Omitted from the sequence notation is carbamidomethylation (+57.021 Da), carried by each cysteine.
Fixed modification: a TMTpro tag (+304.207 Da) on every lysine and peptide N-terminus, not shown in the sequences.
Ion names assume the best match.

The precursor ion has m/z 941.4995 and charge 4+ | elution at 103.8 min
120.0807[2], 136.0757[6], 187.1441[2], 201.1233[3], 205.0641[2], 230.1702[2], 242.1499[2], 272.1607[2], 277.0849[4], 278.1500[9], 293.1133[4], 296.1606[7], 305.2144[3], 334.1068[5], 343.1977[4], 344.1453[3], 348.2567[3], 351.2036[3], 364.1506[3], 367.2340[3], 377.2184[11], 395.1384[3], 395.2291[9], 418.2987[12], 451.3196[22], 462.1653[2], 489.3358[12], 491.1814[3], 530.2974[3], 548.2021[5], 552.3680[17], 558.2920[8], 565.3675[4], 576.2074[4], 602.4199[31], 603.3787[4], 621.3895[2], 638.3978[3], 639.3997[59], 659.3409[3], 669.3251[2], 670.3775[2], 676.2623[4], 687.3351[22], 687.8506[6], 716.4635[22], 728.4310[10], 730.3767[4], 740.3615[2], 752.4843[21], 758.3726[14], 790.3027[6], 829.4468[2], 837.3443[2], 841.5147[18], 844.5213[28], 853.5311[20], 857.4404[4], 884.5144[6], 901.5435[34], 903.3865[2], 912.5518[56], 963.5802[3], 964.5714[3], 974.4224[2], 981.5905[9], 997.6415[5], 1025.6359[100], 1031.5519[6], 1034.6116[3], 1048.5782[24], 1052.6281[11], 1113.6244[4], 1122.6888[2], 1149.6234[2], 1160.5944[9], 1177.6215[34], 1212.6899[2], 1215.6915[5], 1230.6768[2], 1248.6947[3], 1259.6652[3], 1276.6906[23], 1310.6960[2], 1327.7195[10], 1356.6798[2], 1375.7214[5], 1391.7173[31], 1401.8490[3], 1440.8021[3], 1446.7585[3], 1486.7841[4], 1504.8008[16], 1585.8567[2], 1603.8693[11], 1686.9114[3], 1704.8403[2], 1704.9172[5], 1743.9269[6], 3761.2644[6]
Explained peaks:
| m/z | ion |
|---|---|
| 451.3196 | y1 |
| 552.3680 | y2 |
| 639.3997 | y3 |
| 752.4843 | y4 |
| 853.5311 | y5 |
| 981.5905 | y6 |
| 1052.6281 | y7 |
| 1215.6915 | y8 |
| 1375.7214 | y9 |
| 1446.7585 | y10 |
| 1704.8403 | y12 |
| 418.2987 | b1 |
| 489.3358 | b2 |
| 602.4199 | b3 |
| 716.4635 | b4 |
| 844.5213 | b5 |
| 901.5435 | b6 |
| 1048.5782 | b7 |
| 1177.6215 | b8 |
| 1276.6906 | b9 |
| 1391.7173 | b10 |
| 1504.8008 | b11 |
| 1603.8693 | b12 |
| 1704.9172 | b13 |
| 621.3895 | y3-H2O |
| 963.5802 | y6-H2O |
| 964.5714 | y6-NH3 |
| 1034.6116 | y7-H2O |
| 884.5144 | b6-NH3 |
| 1031.5519 | b7-NH3 |
| 1113.6244 | b8-CH4SO |
| 1160.5944 | b8-NH3 |
| 1212.6899 | b9-CH4SO |
| 1259.6652 | b9-NH3 |
| 1327.7195 | b10-CH4SO |
| 1440.8021 | b11-CH4SO |
| 1486.7841 | b11-H2O |
| 1585.8567 | b12-H2O |
| 1686.9114 | b13-H2O |
| 1743.9269 | b14-H2O |
| 1149.6234 | a8 |
| 1248.6947 | a9 |
| 201.1233 | internal VT |
| 205.0641 | internal GM[+15.9949] |
| 242.1499 | internal GLA |
| 272.1607 | internal TGL |
| 277.0849 | internal M[+15.9949]E |
| 334.1068 | internal GM[+15.9949]E |
| 343.1977 | internal QTI |
| 344.1453 | internal EVD |
| 395.1384 | internal ACY |
| 462.1653 | internal QGM[+15.9949]E |
| 491.1814 | internal M[+15.9949]EVD |
| 136.0757 | immonium Y |
| 305.2144 | whole tag |
Call: LAINQGM[+15.9949]EVDLVTGLAIEEACYAQTISTK
P(correct): 0.99
Modifications: oxidation on M7
Elemental formula: C151[13C]14H274N36[15N]4O54S2
Intensity explained: 61%
Backbone bonds with an ion: 24 of 28
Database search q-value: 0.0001
Protein: Methylglutaconyl-CoA hydratase, mitochondrial (Auh, F1LU71)
Position in protein: 267-295
Taxon: Rattus norvegicus
Measured neutral mass: 3761.969 Da
Stretches of unproven order: G14-I17

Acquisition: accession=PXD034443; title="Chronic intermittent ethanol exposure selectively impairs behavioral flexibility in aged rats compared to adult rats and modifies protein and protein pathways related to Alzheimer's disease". Taxon: Rattus norvegicus. Experimental condition: material: hippocampus; time: aged (70 weeks old at start); tmt mix: ethanol gavage and water gavage rats; fraction: 3. Enzyme: trypsin. Recorded on Q Exactive HF.